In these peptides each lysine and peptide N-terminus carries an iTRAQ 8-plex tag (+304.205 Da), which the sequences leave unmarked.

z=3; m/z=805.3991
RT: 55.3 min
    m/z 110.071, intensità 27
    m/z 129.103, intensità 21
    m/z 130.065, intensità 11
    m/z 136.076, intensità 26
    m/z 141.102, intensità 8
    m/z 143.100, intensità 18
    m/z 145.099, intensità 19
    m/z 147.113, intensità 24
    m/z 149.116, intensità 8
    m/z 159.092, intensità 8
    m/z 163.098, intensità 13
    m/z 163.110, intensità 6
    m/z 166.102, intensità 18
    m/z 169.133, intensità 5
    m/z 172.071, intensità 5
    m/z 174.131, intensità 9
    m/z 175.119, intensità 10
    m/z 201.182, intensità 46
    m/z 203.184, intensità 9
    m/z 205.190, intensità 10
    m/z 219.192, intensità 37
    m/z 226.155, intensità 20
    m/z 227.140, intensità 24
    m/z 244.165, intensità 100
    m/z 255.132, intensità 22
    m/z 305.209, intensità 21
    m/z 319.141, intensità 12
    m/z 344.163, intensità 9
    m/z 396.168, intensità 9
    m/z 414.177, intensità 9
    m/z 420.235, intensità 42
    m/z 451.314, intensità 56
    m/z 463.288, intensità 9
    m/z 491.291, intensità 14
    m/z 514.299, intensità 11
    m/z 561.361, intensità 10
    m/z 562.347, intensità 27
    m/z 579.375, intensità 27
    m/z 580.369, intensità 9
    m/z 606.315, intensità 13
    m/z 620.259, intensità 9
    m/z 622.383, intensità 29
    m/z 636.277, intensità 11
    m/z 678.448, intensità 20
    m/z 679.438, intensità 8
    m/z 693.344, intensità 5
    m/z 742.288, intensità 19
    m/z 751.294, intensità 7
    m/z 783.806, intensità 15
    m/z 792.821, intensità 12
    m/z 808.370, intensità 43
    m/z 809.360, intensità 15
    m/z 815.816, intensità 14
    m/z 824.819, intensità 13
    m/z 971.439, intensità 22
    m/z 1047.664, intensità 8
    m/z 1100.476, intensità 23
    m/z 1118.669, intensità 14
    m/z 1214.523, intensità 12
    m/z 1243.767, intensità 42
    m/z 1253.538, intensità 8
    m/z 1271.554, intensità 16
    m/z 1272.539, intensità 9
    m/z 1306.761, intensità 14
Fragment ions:
451.31	y1 +K
579.38	y2 +Q
678.45	y3 +V
420.24	b1 +D
606.32	b2 +W
693.34	b3 +S
808.37	b4 +D
971.44	b5 +Y
1100.48	b6 +E
1214.52	b7 +N
1271.55	b8 +G
561.36	y2-H2O
562.35	y2-NH3
1253.54	b8-H2O
136.08	immonium Y
159.09	immonium W
305.21	intact tag
Proposed peptide: DWSDYENGFGNFVQK
Certainty: very strong, 99%
Modifications: only the fixed ones; Monoisotopic mass: 2413.1800 Da; Error: -1.9 ppm; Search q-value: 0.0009; Protein's organism: Bos taurus; Order taken from the database: F9-F12

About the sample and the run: The sample originates from Bos taurus. Conditions of this sample: material: serum; extract: abundant protein depletion (ProteoMiner), tryptic peptides. Proteins were cut into peptides with trypsin. Tandem mass spectra were obtained on LTQ Orbitrap by means of HCD fragmentation.